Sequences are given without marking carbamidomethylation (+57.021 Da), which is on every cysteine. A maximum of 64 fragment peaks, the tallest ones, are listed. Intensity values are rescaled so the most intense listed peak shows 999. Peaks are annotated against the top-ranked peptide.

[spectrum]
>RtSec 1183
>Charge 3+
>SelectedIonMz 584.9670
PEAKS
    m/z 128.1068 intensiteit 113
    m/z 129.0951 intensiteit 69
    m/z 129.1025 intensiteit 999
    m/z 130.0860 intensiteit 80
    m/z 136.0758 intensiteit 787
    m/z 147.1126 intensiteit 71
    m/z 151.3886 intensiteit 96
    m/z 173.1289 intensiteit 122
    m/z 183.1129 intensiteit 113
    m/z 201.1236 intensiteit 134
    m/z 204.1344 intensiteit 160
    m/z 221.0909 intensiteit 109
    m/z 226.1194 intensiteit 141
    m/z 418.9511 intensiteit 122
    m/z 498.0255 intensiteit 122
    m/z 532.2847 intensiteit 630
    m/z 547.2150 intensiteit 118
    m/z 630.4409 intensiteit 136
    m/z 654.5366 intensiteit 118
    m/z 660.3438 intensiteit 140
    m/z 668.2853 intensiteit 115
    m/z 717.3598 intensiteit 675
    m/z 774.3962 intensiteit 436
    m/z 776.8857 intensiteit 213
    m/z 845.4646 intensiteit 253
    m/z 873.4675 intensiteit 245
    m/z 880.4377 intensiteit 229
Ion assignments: 532.2847 [y6], 660.3438 [y8], 717.3598 [y9], 880.4377 [y10], 776.8857 [y17++], 201.1236 [b2], 774.3962 [b8], 873.4675 [b9], 183.1129 [b2-H2O], 173.1289 [a2], 845.4646 [a9], 221.0909 [int. YG], 136.0758 [Imm-Y]
Candidate sequences:
- VTAMRAGSVYGGAGGSGVR (fairly high, 90%)
Modifications: none
Precursor error: +3.1 ppm
Share of listed intensity explained: 62%
Cleavages seen: 6 of 18
Precursor neutral mass: 1751.879 Da

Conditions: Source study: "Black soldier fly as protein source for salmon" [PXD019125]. Origin (species): Salmo salar. Sample conditions: material: skin mucus; time: 7 weeks of feeding. Digest: trypsin. Recorded with HCD fragmentation (instrument: Q Exactive).